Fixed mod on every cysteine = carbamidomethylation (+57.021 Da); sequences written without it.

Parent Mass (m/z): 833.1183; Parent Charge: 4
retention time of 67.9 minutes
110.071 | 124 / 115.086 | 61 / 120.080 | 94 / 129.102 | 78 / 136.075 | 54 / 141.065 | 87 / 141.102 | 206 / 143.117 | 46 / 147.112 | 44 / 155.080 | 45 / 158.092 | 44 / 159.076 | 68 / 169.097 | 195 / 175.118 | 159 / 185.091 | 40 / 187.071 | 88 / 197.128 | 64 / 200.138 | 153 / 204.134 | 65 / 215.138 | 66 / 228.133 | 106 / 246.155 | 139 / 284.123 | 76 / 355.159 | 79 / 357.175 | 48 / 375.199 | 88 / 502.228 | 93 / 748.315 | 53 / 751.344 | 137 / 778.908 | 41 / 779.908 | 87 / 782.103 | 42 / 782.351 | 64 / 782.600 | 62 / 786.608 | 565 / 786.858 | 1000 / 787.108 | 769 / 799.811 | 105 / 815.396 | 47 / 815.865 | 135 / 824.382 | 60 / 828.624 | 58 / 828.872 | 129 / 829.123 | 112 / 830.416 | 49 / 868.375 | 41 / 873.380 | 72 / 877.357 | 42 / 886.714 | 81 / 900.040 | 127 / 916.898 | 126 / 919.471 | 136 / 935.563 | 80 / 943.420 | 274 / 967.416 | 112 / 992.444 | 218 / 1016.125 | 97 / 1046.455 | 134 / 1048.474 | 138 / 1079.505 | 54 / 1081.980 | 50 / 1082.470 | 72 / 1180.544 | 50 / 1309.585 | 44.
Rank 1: ADPAFGLESSGIAGTTSDEPERIEESGNDEAR with a sodium ion in place of a proton (+21.982 Da); the site is not settled, 90%
Protein match: SWI/SNF complex subunit SMARCC2 (SMARCC2, Q8TAQ2); Position in protein: 729-760
Fragment matches:
ion	m/z
y1	175.12
y2	246.16
y3	375.20
y7	748.32
y8	877.36
y13 2+	751.34
y14 2+	815.87
y15 2+	873.38
y16 2+	916.90
y17 2+	967.42
y19 2+	1046.46
y20 2+	1081.98
y25 3+	886.71
y27 3+	943.42
y28 3+	992.44
y29 3+	1016.13
y30 3+	1048.47
y30 4+	786.61
b2	187.07
b3	284.12
b4	355.16
b5	502.23
y1-NH3	158.09
a2	159.08
prec-H2O 4+	828.62
prec-NH3 4+	828.87
imm(F)	120.08
y30 4+ M+1	786.86
y30 4+ M+2	787.11
prec-NH3 4+ M+1	829.12

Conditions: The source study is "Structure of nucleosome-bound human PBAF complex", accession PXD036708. Source species: Homo sapiens. Protein cleavage by trypsin. Instrument: Q Exactive; fragmentation: HCD.